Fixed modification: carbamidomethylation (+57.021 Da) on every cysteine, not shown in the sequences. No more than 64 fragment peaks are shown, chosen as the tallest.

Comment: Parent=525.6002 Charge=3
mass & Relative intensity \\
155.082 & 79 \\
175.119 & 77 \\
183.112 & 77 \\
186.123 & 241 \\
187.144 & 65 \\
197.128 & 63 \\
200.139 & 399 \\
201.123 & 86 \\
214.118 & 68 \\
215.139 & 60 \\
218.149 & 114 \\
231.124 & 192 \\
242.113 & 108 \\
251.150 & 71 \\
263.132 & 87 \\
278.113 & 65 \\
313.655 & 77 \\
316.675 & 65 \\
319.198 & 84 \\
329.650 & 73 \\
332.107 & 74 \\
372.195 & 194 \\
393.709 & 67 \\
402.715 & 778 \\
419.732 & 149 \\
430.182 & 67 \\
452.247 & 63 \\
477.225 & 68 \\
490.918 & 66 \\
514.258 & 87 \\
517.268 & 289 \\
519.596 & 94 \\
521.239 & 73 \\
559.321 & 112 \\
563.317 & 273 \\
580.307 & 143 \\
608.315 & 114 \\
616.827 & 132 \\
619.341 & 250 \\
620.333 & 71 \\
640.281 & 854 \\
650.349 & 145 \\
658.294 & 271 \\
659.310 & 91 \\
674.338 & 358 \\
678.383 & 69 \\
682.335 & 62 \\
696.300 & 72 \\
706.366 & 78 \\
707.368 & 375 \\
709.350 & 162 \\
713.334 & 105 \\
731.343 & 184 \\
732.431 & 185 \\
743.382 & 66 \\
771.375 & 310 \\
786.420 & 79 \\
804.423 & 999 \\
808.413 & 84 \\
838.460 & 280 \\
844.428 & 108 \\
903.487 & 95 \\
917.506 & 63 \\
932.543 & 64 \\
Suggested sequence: YNDKHIPGSPFTAK
Estimated probability: 0.99
PTMs: none
Precursor error: -6.4 ppm
Backbone bonds with an ion: 10 of 13
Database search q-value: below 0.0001
Fragment matches: 804.423 = y8, 640.281 = b5-H2O, 402.715 = y8^2, 200.139 = y2-H2O, 707.368 = y7, 771.375 = b6, 563.317 = y5, 658.294 = b5, 650.349 = y6, 218.149 = y2, 242.113 = int. PGS, 519.596 = parent-H2O^3, 201.123 = y2-NH3, 319.198 = y3, 155.082 = int. PG, 786.420 = y8-H2O, 706.366 = y13^2, 521.239 = b4, 329.650 = b5^2, 251.150 = int. HI, 393.709 = y8-H2O^2, 743.382 = a6, 278.113 = b2, 316.675 = y6-H2O^2, 917.506 = y9
Apparently also in the isolation window: RGNNTTSLLSQSVAK/3 at m/z 525.95, with 619.341 = y6, 731.343 = b7, 844.428 = b8, 932.543 = y9

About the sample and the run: The sample derives from Cricetulus griseus. Enzyme used for proteolysis: trypsin. The peptide ions were fragmented by HCD; the mass spectrometer was Orbitrap Eclipse.